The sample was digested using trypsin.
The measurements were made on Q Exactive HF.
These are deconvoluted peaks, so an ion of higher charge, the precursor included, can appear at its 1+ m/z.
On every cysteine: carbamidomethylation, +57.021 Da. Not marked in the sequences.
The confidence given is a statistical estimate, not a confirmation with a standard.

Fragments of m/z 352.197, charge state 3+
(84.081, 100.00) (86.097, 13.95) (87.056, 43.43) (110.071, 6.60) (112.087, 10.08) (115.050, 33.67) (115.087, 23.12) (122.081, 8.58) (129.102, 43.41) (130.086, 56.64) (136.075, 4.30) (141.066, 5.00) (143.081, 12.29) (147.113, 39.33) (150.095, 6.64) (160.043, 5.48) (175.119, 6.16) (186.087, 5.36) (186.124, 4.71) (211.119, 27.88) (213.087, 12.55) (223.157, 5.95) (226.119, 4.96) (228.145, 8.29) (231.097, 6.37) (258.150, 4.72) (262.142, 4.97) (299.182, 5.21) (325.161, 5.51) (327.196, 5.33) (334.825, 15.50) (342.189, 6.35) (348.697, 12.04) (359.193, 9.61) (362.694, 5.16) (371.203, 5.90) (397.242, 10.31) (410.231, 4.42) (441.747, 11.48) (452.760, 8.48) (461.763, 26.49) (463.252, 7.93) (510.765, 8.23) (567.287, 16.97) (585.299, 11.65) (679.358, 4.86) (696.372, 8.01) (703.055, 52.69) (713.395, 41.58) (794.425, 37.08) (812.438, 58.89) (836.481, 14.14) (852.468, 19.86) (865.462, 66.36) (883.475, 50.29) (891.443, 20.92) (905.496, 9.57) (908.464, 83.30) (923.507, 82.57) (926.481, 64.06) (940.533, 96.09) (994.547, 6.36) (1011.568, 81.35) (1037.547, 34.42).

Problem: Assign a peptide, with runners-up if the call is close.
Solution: {"(+43.01)-AARPTRPDK": 0.90}

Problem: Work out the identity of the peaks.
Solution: 84.081 (K-NH3 immonium), 87.056 (a1), 112.087 (R-NH3 immonium), 115.050 (b1), 129.102 (y1-H2O), 130.086 (y1-NH3), 147.113 (y1), 186.087 (b2), 211.119 (b4-H2O++), 213.087 (internal PD), 228.145 (internal AR), 258.150 (y4++), 262.142 (y2), 325.161 (b3-NH3), 342.189 (b3), 348.697 (b6++), 359.193 (y3), 461.763 (y8-H2O++), 567.287 (internal PTRPD), 679.358 (b6-NH3), 696.372 (y6-NH3), 713.395 (y6), 852.468 (y7-NH3), 891.443 (b8-NH3), 908.464 (b8), 923.507 (y8-NH3), 940.533 (y8)

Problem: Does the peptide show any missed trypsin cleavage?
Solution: No, none.

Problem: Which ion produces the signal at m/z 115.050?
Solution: The ion b1 accounts for m/z 115.050: the first residue (A), charge 1+.

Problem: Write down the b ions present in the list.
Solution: b1, b2, b3, b6 and b8.

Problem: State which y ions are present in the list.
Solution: y1, y2, y3, y4, y6 and y8.